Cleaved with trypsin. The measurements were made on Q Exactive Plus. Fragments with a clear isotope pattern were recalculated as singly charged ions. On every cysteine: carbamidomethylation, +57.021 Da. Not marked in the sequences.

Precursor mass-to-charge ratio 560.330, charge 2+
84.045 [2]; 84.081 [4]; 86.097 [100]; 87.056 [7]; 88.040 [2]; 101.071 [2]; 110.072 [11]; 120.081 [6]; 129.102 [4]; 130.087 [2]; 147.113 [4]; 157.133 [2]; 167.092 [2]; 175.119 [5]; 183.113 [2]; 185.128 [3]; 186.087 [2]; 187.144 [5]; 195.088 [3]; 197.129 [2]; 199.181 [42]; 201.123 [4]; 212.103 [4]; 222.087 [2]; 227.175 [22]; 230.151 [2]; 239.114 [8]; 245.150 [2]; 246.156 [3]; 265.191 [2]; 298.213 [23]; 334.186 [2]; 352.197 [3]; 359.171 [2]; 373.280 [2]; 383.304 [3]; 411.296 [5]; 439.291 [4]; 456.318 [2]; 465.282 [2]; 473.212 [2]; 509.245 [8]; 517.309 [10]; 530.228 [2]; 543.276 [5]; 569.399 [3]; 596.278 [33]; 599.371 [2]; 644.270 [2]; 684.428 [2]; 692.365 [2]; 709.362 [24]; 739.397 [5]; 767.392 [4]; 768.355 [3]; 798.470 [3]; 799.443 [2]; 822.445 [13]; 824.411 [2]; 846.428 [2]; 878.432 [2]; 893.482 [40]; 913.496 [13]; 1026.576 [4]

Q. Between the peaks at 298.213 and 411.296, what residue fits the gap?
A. The interval measures 113.083 and matches leucine or isoleucine (L/I), residue mass 113.084.

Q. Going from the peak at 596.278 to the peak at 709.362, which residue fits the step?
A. The spacing of 113.084 matches leucine or isoleucine (L/I), whose residue mass is 113.084.

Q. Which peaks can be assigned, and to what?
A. 175.119 -> y(1), 509.245 -> y(5), 596.278 -> y(6), 709.362 -> y(7), 822.445 -> y(8), 893.482 -> y(9), 227.175 -> b(2), 298.213 -> b(3), 411.296 -> b(4), 199.181 -> a(2), 383.304 -> a(4), 157.133 -> int(IA-CO), 183.113 -> int(IS-H2O), 185.128 -> int(IA), 201.123 -> int(IS), 86.097 -> immonium L/I

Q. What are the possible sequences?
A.
  LIALISGYGGR 99%

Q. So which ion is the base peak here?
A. Peak m/z 86.097 -> immonium L/I: the immonium ion of leucine or isoleucine.